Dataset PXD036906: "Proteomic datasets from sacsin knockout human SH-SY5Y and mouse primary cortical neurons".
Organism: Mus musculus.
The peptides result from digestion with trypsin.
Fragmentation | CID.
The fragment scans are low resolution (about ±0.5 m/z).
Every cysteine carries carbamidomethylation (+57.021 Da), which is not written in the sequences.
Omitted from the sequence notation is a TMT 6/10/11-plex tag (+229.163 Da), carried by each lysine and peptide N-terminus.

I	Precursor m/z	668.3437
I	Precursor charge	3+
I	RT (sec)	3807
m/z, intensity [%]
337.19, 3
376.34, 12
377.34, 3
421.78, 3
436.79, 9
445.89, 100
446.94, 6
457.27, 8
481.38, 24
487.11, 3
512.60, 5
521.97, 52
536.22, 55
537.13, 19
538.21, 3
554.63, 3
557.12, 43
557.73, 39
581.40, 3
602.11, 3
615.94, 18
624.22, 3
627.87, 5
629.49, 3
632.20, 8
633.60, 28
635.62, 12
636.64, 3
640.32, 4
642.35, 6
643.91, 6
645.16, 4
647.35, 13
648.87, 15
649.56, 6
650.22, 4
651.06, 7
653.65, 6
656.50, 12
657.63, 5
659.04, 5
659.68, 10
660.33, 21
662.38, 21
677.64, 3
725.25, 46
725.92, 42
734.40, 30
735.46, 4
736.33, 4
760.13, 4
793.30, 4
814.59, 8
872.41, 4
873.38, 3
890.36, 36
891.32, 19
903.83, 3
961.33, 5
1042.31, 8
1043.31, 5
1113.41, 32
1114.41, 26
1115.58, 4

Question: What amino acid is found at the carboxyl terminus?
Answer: K (lysine).

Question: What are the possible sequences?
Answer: EGAPEEAEAPGSLCK
Match confidence: very strong, 99%
Also possible: none

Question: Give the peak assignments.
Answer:
- 376.34: y1
- 377.34: y1 iso1
- 445.89: y6 2+
- 457.27: b7 2+
- 481.38: y7 2+
- 487.11: b3
- 521.97: b8 2+
- 536.22: y2
- 537.13: y2 iso1
- 557.12: b9 2+
- 581.40: y9 2+
- 662.38: precursor-H2O 3+
- 725.25: b13-H2O 2+
- 734.40: b13 2+
- 736.33: y4
- 793.30: y5
- 814.59: b14 2+
- 872.41: y6-H2O
- 890.36: y6
- 891.32: y6 iso1
- 961.33: y7
- 1042.31: b8
- 1043.31: b8 iso1
- 1113.41: b9
- 1114.41: b9 iso1

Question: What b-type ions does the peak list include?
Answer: b3, b7, b8, b9, b13 and b14.

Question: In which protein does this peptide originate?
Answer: Zinc finger and BTB domain containing 47 (Zbtb47, E9PZ11), residues 221 to 235.

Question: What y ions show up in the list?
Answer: y1, y2, y4, y5, y6, y7 and y9.

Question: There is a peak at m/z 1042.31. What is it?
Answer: What appears at m/z 1042.31 is b8, namely the first 8 residues (EGAPEEAE), charge 1+.